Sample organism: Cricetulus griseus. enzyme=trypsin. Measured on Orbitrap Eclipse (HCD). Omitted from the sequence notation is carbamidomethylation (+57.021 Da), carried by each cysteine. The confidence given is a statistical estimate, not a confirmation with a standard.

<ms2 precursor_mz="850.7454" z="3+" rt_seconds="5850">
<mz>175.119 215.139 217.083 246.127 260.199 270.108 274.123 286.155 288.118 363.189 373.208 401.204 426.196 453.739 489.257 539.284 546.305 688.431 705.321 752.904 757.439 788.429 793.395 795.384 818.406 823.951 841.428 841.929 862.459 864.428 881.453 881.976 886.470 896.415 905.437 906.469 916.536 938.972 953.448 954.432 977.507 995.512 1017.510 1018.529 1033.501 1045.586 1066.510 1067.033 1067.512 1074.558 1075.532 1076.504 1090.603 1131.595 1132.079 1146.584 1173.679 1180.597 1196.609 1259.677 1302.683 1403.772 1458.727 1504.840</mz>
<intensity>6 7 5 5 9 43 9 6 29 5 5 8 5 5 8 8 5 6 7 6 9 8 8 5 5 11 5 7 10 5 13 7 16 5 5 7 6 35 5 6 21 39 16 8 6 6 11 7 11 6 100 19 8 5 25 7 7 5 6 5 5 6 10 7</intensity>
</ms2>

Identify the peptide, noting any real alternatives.
ASEICLDDAATTEKELDTVEVLK, 90%

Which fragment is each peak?
| m/z | ion |
|---|---|
| 1075.53 | y19 2+ |
| 270.11 | b3-H2O |
| 995.51 | y18 2+ |
| 938.97 | y17 2+ |
| 288.12 | b3 |
| 1132.08 | y20 2+ |
| 881.45 | y16 2+ |
| 823.95 | y15 2+ |
| 1066.51 | y19-H2O 2+ |
| 260.20 | y2 |
| 274.12 | internal-IC |
| 788.43 | y14 2+ |
| 401.20 | b4 |
| 1067.03 | y19-NH3 2+ |
| 1173.68 | y10 |
| 1504.84 | y13 |
| 1403.77 | y12 |
| 688.43 | y6 |
| 916.54 | y8 |
| 1045.59 | y9 |
| 752.90 | y13 2+ |
| 1196.61 | y21 2+ |
| 246.13 | internal-IC-CO |
| 373.21 | a4 |
| 217.08 | internal-SE |

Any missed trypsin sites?
1 in total, after K14.

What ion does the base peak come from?
At m/z 1075.532 the ion is y19 2+, which denotes the last 19 residues (CLDDAATTEKELDTVEVLK), charge 2+.